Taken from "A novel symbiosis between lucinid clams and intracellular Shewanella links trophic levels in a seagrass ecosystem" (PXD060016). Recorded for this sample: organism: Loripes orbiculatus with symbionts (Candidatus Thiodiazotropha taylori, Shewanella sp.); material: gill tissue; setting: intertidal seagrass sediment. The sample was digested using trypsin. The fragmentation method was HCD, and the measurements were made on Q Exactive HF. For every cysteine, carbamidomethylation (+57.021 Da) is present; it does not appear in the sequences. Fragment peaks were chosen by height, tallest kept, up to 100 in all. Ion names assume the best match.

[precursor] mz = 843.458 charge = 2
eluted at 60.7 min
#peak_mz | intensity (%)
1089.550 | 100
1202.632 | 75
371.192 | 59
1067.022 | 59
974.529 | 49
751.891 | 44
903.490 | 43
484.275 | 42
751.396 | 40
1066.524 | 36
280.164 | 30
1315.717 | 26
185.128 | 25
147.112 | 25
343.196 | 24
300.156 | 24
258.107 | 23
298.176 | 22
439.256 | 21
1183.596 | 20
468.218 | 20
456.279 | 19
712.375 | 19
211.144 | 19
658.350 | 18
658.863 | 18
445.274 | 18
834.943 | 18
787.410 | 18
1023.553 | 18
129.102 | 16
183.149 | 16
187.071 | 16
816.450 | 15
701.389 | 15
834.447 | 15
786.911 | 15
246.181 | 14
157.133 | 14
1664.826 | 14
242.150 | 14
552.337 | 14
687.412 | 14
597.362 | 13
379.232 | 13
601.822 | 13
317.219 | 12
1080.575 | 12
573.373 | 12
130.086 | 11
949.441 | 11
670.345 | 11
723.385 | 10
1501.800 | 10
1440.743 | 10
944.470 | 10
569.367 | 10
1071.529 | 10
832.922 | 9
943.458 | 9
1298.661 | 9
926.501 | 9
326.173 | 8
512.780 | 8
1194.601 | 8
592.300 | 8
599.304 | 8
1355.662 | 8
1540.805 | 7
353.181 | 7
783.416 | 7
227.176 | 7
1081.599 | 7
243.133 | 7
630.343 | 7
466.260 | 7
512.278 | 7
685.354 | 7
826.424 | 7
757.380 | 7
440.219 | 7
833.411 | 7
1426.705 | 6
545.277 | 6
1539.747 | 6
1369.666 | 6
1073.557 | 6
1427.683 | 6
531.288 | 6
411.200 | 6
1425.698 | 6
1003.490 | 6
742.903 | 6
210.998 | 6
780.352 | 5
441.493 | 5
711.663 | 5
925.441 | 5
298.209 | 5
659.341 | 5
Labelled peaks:
  147.112 y1 +K
  246.181 y2 +V
  317.219 y3 +A
  445.274 y5 +GA
  573.373 y6 +K
  687.412 y7 +N
  816.450 y8 +E
  903.490 y9 +S
  974.529 y10 +A
  1089.550 y11 +D
  545.277 y11++
  1202.632 y12 +L
  601.822 y12++
  1315.717 y13 +L
  1501.800 y15 +GE
  751.396 y15++
  786.911 y16++ +A
  185.128 b2 +LA
  242.150 b3 +G
  371.192 b4 +E
  484.275 b5 +L
  597.362 b6 +L
  712.375 b7 +D
  783.416 b8 +A
  1298.661 b13
  685.354 b14++ +A
  1440.743 b15 +A
  129.102 y1-H2O
  130.086 y1-NH3
  1071.529 y11-H2O
  353.181 b4-H2O
  466.260 b5-H2O
  157.133 a2
  343.196 a4
  456.279 a5
  569.367 a6
  834.447 p-H2O++
  834.943 p-NH3++
  187.071 internal GE
  227.176 internal LL
  243.133 internal EL
  258.107 internal AGE
  300.156 internal GEL
  751.891 y15++ iso1
  787.410 y16++ iso1
Interpretation: LAGELLDASENKGAAVK (0.99)
PTMs: none
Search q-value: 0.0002
From protein: Small ribosomal subunit protein uS7 (rpsG, A0A9E4NJJ1)
Position in protein: 120-136
Measured neutral mass: 1684.901 Da
Residues the ladder does not order: none